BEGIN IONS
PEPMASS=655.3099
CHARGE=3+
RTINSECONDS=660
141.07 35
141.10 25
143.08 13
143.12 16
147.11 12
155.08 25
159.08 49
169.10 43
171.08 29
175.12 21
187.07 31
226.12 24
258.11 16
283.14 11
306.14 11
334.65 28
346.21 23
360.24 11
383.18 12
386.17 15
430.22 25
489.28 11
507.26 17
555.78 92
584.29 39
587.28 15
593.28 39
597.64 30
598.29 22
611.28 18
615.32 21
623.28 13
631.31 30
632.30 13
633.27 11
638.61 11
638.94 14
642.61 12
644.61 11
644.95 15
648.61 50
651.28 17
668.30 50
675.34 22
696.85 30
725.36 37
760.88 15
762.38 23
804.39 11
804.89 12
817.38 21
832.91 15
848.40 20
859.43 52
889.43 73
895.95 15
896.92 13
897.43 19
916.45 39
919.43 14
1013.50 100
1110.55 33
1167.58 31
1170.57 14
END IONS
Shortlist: {"GEP(ox)GSAGPQGPPGPSGEEGKR": 0.75}
Observed mass: 1962.908 Da
Annotation:
- 1013.50: y10
- 555.78: y11 2+
- 889.43: y19 2+
- 859.43: y8
- 159.08: a2
- 916.45: y9
- 584.29: y12 2+
- 593.28: y19 3+
- 725.36: y15 2+
- 1110.55: y11
- 187.07: b2
- 1167.58: y12
- 696.85: y14 2+
- 171.08: int(P(ox)G)
- 430.22: y8 2+
- 155.08: int(GP)
- 226.12: int(PQ)
- 762.38: y7
- 675.34: y6
- 175.12: y1
- 507.26: y10 2+
- 258.11: int(P(ox)GS)
- 386.17: int(P(ox)GSAG)
- 760.88: y16 2+
- 143.08: int(P(ox)G-CO)
- 804.89: y17 2+ M+1
- 489.28: y4
- 360.24: y3
- 283.14: int(GPQ)
- 804.39: y17 2+

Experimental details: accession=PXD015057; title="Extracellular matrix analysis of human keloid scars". The origin of the sample is Homo sapiens. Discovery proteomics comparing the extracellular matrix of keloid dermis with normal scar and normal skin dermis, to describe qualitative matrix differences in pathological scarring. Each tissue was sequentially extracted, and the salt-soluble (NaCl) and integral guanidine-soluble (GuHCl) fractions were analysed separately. Conditions of this sample: material: dermis (de-epithelialized skin); extract: 4 M guanidine hydrochloride (integral ECM fraction). The sample was digested using trypsin. The experiment used Q Exactive as its mass spectrometer.